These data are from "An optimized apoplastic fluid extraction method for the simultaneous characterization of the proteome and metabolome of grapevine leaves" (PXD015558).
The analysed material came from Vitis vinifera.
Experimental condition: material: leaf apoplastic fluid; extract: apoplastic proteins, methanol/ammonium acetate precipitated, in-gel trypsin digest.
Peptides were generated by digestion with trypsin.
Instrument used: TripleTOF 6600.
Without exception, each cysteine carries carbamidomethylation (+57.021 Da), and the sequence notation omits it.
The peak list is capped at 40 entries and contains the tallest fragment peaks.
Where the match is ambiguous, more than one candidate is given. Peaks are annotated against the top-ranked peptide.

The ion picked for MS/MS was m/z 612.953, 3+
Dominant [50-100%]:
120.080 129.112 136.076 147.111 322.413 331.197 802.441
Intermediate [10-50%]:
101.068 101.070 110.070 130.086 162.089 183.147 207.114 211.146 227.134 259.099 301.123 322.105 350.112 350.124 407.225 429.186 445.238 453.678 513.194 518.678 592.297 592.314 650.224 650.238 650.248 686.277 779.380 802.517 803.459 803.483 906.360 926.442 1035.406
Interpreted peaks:
147.111 → y1 +K
331.197 → y3 +PS
445.238 → y4 +N
592.314 → y5 +F
802.441 → y7 +PI
350.112 → b2 +[Delta:H(2)C(2)]-YC
513.194 → b3 +Y
650.238 → b4 +H
906.360 → b6 +QQ
453.678 → b6^2
1035.406 → b7 +E
130.086 → y1-17
162.089 → a1
183.147 → PI-28 internal
211.146 → PI internal
429.186 → YHQ internal
101.070 → immonium Q
110.070 → immonium H
120.080 → immonium F
136.076 → immonium Y
803.459 → y7 isotope
Peptide call: [Delta:H(2)C(2)]-YCYHQQEPIFNPSK
Match probability: 90%
Theoretical neutral mass: 1835.8301 Da
Share of listed intensity explained: 55%